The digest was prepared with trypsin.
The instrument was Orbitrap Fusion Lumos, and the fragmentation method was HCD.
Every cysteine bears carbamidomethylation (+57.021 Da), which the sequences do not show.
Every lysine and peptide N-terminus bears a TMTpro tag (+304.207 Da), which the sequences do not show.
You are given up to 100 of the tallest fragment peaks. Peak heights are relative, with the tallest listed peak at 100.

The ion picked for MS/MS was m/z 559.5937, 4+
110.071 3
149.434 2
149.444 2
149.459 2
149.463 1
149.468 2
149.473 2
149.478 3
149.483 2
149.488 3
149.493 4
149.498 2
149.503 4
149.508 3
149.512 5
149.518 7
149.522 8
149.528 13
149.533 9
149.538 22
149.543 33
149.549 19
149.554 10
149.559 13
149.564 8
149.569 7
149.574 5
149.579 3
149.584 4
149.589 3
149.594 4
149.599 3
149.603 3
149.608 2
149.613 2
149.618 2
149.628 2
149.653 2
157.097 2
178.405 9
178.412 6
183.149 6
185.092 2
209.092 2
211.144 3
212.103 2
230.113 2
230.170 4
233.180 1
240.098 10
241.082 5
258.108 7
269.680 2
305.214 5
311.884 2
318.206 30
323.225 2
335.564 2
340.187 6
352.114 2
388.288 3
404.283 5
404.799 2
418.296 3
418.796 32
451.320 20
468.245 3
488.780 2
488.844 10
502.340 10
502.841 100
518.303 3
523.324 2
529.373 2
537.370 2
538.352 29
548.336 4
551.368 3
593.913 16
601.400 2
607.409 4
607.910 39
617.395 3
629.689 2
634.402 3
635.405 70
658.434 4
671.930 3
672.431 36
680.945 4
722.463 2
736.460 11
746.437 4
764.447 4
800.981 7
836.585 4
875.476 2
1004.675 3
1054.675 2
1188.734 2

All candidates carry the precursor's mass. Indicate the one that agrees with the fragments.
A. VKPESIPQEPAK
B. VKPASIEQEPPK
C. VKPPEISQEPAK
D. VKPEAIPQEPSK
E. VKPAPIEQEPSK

VKPAPIEQEPSK, listed as E. Matches among the b and y ions: 4 for A, 6 for B, 4 for C, 12 for D and 16 for E.

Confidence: 99%
Identified fragments:
* 451.320 = y1
* 538.352 = y2
* 269.680 = y2(2+)
* 635.405 = y3
* 318.206 = y3(2+)
* 764.447 = y4
* 404.283 = b1
* 836.585 = b2
* 418.796 = b2(2+)
* 1004.675 = b4
* 502.841 = b4(2+)
* 551.368 = b5(2+)
* 607.910 = b6(2+)
* 672.431 = b7(2+)
* 736.460 = b8(2+)
* 800.981 = b9(2+)
* 617.395 = y3-18
* 746.437 = y4-18
* 875.476 = y5-17
* 157.097 = internal-PS-28
* 183.149 = internal-PI-28
* 185.092 = internal-PS
* 211.144 = internal-PI
* 230.113 = internal-EQ-28
* 240.098 = internal-EQ-18
* 258.108 = internal-EQ
* 340.187 = internal-PIE
* 468.245 = internal-PIEQ
* 601.400 = internal-KPA
* 305.214 = tag ion